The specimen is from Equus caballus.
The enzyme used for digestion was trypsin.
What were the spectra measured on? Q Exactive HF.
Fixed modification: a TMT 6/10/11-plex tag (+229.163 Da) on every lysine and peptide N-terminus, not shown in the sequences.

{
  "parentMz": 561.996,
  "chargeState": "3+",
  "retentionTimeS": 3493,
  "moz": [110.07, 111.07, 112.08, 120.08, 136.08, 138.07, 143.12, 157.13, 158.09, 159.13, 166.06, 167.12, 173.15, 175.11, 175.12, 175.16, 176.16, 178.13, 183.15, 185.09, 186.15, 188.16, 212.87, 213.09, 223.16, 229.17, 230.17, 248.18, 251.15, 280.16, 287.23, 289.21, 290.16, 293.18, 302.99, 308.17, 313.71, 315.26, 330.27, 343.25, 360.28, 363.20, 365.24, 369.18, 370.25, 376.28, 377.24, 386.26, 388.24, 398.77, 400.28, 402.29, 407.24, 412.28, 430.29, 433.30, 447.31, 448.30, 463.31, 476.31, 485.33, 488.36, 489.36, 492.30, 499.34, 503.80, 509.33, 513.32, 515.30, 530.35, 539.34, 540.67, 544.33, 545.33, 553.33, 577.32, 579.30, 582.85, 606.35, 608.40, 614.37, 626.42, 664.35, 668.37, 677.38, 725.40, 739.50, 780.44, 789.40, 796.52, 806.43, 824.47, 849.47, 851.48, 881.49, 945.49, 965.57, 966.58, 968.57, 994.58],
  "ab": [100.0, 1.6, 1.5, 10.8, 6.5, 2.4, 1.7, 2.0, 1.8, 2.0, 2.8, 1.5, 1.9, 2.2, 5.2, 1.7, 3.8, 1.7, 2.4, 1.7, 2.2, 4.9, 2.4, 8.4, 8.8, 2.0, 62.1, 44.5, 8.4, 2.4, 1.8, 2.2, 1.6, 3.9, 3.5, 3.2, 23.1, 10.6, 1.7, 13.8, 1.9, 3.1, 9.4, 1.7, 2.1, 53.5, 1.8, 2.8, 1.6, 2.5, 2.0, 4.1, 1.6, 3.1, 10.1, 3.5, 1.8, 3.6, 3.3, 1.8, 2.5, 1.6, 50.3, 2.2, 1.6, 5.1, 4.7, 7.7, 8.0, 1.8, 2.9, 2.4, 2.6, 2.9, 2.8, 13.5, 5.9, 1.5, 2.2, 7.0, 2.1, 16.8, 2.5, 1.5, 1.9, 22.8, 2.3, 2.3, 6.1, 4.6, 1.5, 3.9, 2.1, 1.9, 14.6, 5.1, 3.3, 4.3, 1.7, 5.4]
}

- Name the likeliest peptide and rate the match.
  ISM[+15.9949]PDVGLHLK [secure]

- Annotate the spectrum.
  110.07 → immonium H
230.17 → tag ion
376.28 → y1
489.36 → y2
313.71 → y3^2+
725.40 → b5-CH4SO
626.42 → y3
881.49 → b7-CH4SO
343.25 → b1
577.32 → b3
315.26 → a1
430.29 → b2
223.16 → int. LH-CO
213.09 → int. PD
251.15 → int. LH
513.32 → b3-CH4SO
789.40 → b5
994.58 → b8-CH4SO
945.49 → b7
796.52 → y5
402.29 → a2
824.47 → b6-CH4SO
448.30 → y6^2+
308.17 → int. GLH
412.28 → b2-H2O
545.33 → y8-H2O^2+
398.77 → y5^2+
540.67 → prec-CH4SO^3+
739.50 → y4
370.25 → y4^2+
185.09 → int. PD-CO
369.18 → int. PDVG
407.24 → int. VGLH